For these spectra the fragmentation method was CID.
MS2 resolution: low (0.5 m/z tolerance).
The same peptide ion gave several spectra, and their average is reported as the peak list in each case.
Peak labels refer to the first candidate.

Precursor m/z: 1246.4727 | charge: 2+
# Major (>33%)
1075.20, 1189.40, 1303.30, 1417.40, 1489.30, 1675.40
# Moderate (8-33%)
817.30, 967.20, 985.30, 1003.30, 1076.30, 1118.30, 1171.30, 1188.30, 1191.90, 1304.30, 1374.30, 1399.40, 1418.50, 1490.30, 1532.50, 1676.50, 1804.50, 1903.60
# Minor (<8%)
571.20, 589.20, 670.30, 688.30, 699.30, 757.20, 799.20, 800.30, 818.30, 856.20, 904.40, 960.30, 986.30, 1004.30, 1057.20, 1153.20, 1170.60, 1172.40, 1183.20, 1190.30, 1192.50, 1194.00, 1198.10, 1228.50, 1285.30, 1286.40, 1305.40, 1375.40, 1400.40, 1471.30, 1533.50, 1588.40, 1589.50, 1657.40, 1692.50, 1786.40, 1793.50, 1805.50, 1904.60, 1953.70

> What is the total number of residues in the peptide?
23 amino acid residues.

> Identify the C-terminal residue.
Serine, written S.

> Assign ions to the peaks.
960.30 [y(8)], 1075.20 [y(9)], 1188.30 [y(10)], 1303.30 [y(11)], 1374.30 [y(12)], 1489.30 [y(13)], 1588.40 [y(14)], 1675.40 [y(15)], 1804.50 [y(16)], 1903.60 [y(17)], 589.20 [b(6)], 688.30 [b(7)], 817.30 [b(8)], 1003.30 [b(10)], 1118.30 [b(11)], 1189.40 [b(12)], 1417.40 [b(14)], 1532.50 [b(15)], 1692.50 [b(16)], 1793.50 [b(17)], 1953.70 [b(18)], 1057.20 [y(9)-H2O], 1285.30 [y(11)-H2O], 1471.30 [y(13)-H2O], 1657.40 [y(15)-H2O], 1786.40 [y(16)-H2O], 571.20 [b(6)-H2O], 670.30 [b(7)-H2O], 799.20 [b(8)-H2O], 985.30 [b(10)-H2O], 1171.30 [b(12)-H2O], 1286.40 [b(13)-H2O], 1399.40 [b(14)-H2O], 818.30 [b(8) isotope], 1004.30 [b(10) isotope], 1076.30 [y(9) isotope], 1172.40 [b(12)-H2O isotope], 1190.30 [b(12) isotope], 1304.30 [y(11) isotope], 1375.40 [y(12) isotope], 1400.40 [b(14)-H2O isotope], 1418.50 [b(14) isotope], 1490.30 [y(13) isotope], 1533.50 [b(15) isotope], 1589.50 [y(14) isotope], 1676.50 [y(15) isotope], 1805.50 [y(16) isotope], 1904.60 [y(17) isotope]

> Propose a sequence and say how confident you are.
- SASEDVVESVDADIDC(+57.02)TC(+57.02)TGDC(+57.02)S (confidence 99%)

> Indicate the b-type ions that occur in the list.
b6, b7, b8, b10, b11, b12, b14, b15, b16, b17 and b18.

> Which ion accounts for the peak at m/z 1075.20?
m/z 1075.20 is due to y(9), that is, the last 9 residues (DCTCTGDCS), charge 1+.

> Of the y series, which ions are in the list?
y8, y9, y10, y11, y12, y13, y14, y15, y16 and y17.

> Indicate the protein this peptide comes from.
Vitellogenin-1 (VTG1, P87498), residues 1890 to 1912.